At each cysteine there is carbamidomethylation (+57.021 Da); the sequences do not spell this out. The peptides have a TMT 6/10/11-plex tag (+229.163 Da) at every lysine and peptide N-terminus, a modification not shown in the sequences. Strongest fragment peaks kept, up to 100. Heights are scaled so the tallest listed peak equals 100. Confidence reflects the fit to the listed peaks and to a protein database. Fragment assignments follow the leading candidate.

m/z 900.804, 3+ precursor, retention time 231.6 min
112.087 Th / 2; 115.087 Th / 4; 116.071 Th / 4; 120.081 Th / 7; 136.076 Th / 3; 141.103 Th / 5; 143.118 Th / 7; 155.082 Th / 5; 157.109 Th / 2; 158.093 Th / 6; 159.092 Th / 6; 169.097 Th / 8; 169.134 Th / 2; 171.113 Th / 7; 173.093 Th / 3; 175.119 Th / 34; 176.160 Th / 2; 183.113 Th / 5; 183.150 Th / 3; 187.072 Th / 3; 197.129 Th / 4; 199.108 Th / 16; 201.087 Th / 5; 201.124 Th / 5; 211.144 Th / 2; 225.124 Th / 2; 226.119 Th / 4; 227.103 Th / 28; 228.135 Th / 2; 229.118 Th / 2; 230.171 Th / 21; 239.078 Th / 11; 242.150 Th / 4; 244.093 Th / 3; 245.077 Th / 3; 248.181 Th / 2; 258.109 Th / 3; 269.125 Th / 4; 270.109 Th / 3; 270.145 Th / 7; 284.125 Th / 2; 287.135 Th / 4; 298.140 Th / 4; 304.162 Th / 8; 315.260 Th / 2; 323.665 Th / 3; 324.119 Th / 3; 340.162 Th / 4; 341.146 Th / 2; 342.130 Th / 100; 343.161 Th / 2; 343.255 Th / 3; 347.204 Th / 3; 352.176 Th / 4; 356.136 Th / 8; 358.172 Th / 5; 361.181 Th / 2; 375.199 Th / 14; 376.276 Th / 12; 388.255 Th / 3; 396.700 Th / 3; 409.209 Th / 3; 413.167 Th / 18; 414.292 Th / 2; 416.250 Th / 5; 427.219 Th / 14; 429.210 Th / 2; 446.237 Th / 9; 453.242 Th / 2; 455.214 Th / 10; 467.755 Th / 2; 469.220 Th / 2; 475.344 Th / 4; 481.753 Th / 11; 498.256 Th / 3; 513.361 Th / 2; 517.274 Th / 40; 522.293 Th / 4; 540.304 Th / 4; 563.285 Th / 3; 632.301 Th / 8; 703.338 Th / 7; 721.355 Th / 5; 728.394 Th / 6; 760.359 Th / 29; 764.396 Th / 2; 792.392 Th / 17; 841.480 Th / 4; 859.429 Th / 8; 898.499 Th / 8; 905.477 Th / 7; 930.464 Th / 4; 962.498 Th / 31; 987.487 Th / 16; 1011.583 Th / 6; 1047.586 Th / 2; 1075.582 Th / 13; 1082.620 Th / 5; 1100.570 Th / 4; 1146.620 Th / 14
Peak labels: int(PED) (342.130); y5 (517.274); y1 (175.119); b7 (962.498); y8 (760.359); intact tag (230.171); int(APED) (413.167); b5 (792.392); y11 (987.487); b9 (1146.620); y3 (375.199); b8 (1075.582); int(PEDI) (455.214); y4 (446.237); b7-CH4SO (898.499); y9 (859.429); y6 (632.301); y2 (304.162); y7 (703.338); b6 (905.477); W immonium (159.092); b5-CH4SO (728.394); y1-NH3 (158.093); b8-CH4SO (1011.583); b9-CH4SO (1082.620); b4 (721.355); b1 (416.250); y3-NH3 (358.172); int(GAL) (242.150); y10 (930.464); y7^2+ (352.176); y12 (1100.570); int(APE) (298.140); b6-CH4SO (841.480); y2-NH3 (287.135); int(GAD) (244.093); b2 (563.285); int(ADA) (258.109); a1 (388.255); int(PED-H2O) (324.119); R-NH3 immonium (112.087); a8 (1047.586); int(GAV) (228.135); a5 (764.396); y1-H2O (157.109); y4-NH3 (429.210); int(VGAD) (343.161)
Likeliest peptide: WM(ox)TGALGIAPEDILGAVGADAAAER [99%]
Modifications: oxidation on M2
Formula: C115[13C]4H191N30[15N]O38S
Organism: Emiliania huxleyi
Precursor neutral mass: 2699.390 Da

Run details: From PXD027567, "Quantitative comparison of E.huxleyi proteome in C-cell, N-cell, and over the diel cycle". Organism(s): Emiliania huxleyi. Cells sonicated in SDS buffer, FASP/on-filter tryptic digest, TMT labelling, C18 desalting; nanoLC (EASY-nLC 1000, C18, 4 h gradient) on Q Exactive HF. Enzymatic digestion was performed using trypsin. For these measurements the instrument was Q Exactive HF and fragmentation was done by HCD.